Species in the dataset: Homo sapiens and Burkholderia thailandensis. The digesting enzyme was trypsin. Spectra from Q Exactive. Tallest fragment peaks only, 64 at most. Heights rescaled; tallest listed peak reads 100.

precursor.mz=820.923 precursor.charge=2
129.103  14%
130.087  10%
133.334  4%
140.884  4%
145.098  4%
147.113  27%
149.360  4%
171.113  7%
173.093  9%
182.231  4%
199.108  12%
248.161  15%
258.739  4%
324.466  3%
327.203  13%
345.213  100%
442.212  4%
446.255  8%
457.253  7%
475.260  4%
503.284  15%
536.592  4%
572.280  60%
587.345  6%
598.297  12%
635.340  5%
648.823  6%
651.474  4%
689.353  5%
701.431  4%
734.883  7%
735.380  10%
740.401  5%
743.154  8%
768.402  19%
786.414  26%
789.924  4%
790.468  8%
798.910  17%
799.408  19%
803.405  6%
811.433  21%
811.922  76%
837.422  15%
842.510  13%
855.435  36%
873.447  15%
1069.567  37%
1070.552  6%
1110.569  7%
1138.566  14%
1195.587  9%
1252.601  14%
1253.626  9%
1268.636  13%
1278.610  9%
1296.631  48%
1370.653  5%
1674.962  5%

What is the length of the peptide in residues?
The peptide is 16 residues long.

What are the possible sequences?
#1 TAAGRDPVSPWGTPTK 0.99

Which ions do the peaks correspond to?
y3 at 345.21; prec-H2O²⁺ at 811.92; b6 at 572.28; b13 at 1296.63; y10 at 1069.57; b9 at 855.44; y1 at 147.11; y7 at 786.41; b8 at 768.40; y5 at 503.28; y2 at 248.16; y8 at 873.45; b9-H2O at 837.42; y1-H2O at 129.10; b11 at 1138.57; a13 at 1268.64; y3-H2O at 327.20; TP internal at 199.11; b12²⁺ at 598.30; y1-NH3 at 130.09; y14²⁺ isotope at 735.38; b2 at 173.09; b12 at 1195.59; b5 at 457.25; TP-CO internal at 171.11; a11 at 1110.57; y14²⁺ at 734.88; b13²⁺ at 648.82; a8 at 740.40; a2 at 145.10; PWGT internal at 442.21